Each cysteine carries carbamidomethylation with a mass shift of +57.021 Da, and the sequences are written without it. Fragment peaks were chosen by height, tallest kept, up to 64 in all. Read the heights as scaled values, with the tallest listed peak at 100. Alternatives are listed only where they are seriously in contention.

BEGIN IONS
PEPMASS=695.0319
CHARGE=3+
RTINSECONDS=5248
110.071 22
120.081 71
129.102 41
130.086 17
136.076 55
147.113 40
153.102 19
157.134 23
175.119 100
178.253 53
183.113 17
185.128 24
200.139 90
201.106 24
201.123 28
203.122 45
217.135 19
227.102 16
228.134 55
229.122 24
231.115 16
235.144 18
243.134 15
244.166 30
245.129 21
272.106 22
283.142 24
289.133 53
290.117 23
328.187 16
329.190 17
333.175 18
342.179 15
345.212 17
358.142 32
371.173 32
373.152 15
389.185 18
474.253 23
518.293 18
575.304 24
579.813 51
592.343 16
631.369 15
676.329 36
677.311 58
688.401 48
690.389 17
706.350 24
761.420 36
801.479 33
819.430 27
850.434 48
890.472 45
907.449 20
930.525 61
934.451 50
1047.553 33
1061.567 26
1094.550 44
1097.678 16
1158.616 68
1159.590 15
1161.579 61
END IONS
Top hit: LIDHIEEPFVEATIMTPK (0.99)
Mods: none | Chemical formula: C95H151N21O29S | Calculated monoisotopic mass: 2082.0707 Da | Explained intensity: 23% | Bonds covered: 10 of 17 | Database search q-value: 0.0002 | Neutral mass: 2082.074 Da | Peptide ends: one end was not made by the enzyme | Order not shown by the fragments: L1-I5, T13-M15
Peak labels:
147.11: y1
244.17: y2
345.21: y3
690.39: y6
761.42: y7
890.47: y8
592.34: b5
850.43: b7
474.25: b8^2
1094.55: b9
129.10: y1-H2O
130.09: y1-NH3
328.19: y3-NH3
110.07: H immonium
120.08: F immonium

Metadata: Organism: Moorella thermoacetica ATCC 39073. Recorded for this sample: strain: ATCC 39073. The protease here was trypsin. The fragmentation method was HCD, and the measurements were made on Orbitrap Fusion Lumos.